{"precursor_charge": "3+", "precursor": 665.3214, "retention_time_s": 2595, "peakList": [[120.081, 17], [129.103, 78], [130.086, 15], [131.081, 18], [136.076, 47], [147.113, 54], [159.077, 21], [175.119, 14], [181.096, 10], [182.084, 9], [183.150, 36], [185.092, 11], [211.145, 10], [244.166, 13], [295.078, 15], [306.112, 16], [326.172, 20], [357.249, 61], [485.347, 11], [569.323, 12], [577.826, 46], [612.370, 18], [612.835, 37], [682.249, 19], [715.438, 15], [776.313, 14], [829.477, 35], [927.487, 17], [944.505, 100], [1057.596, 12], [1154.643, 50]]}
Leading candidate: SAM[+15.9949]M[+15.9949]TTANPLDNTEKPIK (0.99)
Molecular formula: C82H140N22O31S2 | Calculated mass: 1992.9496 Da | Precursor error: -3.6 ppm | Backbone bonds with an ion: 10 of 17 | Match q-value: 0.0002 | Residues whose order the peaks leave open: S1-A2, M4-N8, T13-E14, P16-I17
Fragment ions:
129.103,y1-H2O+
130.086,y1-NH3+
131.081,a2+
147.113,y1+
159.077,b2+
183.150,PL-CO internal
211.145,PL internal
295.078,M[+15.9949]M[+15.9949] internal
306.112,b3+
326.172,PLD internal
357.249,y3+
485.347,y4+
577.826,y10++
715.438,y6+
829.477,y7+
927.487,y8-NH3+
944.505,y8+
1057.596,y9+
1154.643,y10+

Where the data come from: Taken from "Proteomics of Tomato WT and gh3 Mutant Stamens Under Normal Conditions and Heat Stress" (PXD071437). Sample source (organism): Solanum lycopersicum. Enzyme used for proteolysis: trypsin. Instrument used: Q Exactive.